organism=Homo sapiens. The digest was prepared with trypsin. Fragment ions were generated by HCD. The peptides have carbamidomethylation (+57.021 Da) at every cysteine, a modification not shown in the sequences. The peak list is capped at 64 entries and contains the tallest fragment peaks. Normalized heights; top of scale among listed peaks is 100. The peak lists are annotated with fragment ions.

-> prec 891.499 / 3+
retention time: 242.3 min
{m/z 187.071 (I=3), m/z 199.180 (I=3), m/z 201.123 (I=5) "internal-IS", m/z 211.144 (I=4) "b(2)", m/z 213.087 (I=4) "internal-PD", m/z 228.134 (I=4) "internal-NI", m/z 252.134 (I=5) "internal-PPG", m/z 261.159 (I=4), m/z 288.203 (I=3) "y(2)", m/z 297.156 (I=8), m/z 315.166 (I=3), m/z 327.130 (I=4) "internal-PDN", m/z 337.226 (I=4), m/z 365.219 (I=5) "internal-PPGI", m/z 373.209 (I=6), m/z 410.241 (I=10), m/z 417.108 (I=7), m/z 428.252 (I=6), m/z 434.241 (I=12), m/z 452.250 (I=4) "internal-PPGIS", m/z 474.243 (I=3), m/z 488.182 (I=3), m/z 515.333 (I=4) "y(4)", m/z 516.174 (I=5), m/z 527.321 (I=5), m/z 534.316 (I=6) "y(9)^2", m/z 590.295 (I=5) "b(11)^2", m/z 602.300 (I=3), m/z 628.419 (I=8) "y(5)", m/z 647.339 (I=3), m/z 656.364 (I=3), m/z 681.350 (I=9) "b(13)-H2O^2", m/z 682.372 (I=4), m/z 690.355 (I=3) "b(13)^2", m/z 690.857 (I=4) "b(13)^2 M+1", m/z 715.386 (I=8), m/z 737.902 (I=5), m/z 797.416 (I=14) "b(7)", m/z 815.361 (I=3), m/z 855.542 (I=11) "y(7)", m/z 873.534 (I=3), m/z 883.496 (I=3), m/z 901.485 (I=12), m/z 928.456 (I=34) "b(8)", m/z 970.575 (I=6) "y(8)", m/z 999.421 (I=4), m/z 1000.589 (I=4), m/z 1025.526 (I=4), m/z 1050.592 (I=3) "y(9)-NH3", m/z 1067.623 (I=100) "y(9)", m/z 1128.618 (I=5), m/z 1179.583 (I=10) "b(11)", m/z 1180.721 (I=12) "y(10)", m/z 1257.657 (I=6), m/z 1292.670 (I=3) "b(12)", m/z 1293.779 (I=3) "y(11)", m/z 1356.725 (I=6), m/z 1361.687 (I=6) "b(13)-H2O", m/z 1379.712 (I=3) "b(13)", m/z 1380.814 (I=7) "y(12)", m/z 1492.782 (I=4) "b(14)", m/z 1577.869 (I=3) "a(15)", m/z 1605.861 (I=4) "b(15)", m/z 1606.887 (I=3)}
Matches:
* LPTRVDDMPPGISLLPDNILQVLR - 99%
Formula: C119H202N32O35S; Calculated mass: 2671.4731 Da; Protein: Neurobeachin-like protein 1 (NBEAL1, Q6ZS30); Location: 45-68; Protein's organism: Homo sapiens; Observed mass: 2671.475 Da; Residues whose order the peaks leave open: L1-P2, T3-D7, P9-G11, N18-I19, Q21-V22, L23-R24